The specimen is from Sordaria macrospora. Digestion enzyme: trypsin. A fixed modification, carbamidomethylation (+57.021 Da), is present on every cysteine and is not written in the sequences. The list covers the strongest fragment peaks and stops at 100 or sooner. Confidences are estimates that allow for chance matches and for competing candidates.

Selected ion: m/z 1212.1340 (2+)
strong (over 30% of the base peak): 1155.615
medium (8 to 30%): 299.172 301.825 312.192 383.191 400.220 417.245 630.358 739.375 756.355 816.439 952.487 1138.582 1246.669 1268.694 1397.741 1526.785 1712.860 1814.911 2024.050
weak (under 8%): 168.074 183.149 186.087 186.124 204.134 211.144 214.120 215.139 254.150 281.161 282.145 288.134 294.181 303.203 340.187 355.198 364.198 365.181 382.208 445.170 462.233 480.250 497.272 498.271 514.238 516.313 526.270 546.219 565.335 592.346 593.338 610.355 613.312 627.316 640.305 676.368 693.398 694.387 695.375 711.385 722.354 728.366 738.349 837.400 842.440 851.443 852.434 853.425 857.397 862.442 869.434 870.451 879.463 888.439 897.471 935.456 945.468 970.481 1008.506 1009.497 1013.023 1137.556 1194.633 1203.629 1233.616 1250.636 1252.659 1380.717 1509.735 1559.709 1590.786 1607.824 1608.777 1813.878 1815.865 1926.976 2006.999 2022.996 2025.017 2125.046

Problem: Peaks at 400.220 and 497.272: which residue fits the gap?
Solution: It works out to 97.052, which fits proline (P) (residue mass 97.053).

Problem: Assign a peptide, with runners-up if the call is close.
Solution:
1. QGLTPLTWEEIPLEWNVNVGK	confident, 99%

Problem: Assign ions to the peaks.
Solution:
m/z 1155.62: y(10)
m/z 2024.05: y(17)
m/z 1526.79: y(13)
m/z 1268.69: y(11)
m/z 756.36: int. PLTWEE
m/z 816.44: y(7)
m/z 1138.58: y(10)-NH3
m/z 312.19: int. LTP
m/z 1712.86: y(14)
m/z 417.25: y(4)
m/z 299.17: b(3)
m/z 630.36: y(6)
m/z 1397.74: y(12)
m/z 400.22: b(4)
m/z 383.19: b(4)-NH3
m/z 739.38: int. PLEWNV
m/z 204.13: y(2)
m/z 382.21: b(4)-H2O
m/z 294.18: int. LTP-H2O
m/z 1250.64: b(11)-H2O
m/z 1203.63: parent-NH3++
m/z 945.47: y(8)
m/z 627.32: int. PLTWE
m/z 183.15: int. PL-CO
m/z 480.25: b(5)-NH3
m/z 1137.56: b(10)-H2O
m/z 516.31: y(5)
m/z 640.31: int. PLEWN
m/z 186.09: b(2)
m/z 281.16: b(3)-H2O
m/z 215.14: int. LT
m/z 211.14: int. PL
m/z 282.15: b(3)-NH3
m/z 498.27: int. PLTW
m/z 340.19: int. EIP
m/z 693.40: b(7)-H2O
m/z 610.36: b(6)
m/z 303.20: y(3)
m/z 546.22: int. TWEE
m/z 288.13: int. TW
m/z 879.46: b(8)-H2O
m/z 592.35: b(6)-H2O
m/z 2007.00: b(17)
m/z 168.07: b(2)-H2O
m/z 1926.98: y(16)
m/z 1590.79: b(14)-NH3
m/z 1009.50: b(9)-NH3
m/z 186.12: y(2)-H2O
m/z 897.47: b(8)
m/z 214.12: int. NV
m/z 1380.72: y(12)-NH3
m/z 1008.51: b(9)-H2O
m/z 497.27: b(5)
m/z 445.17: int. WEE
m/z 514.24: int. WNVN
m/z 1607.82: b(14)

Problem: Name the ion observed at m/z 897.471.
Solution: That's b(8) at m/z 897.471, in other words the first 8 residues (QGLTPLTW), charge 1+.

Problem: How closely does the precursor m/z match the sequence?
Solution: theoretical_mz=1212.1339; error=+0.1 ppm.

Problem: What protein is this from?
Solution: Beta-hexosaminidase (SMACR_04610, A0A8S9A4X4), residues 393 to 413.

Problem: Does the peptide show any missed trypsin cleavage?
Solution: Zero.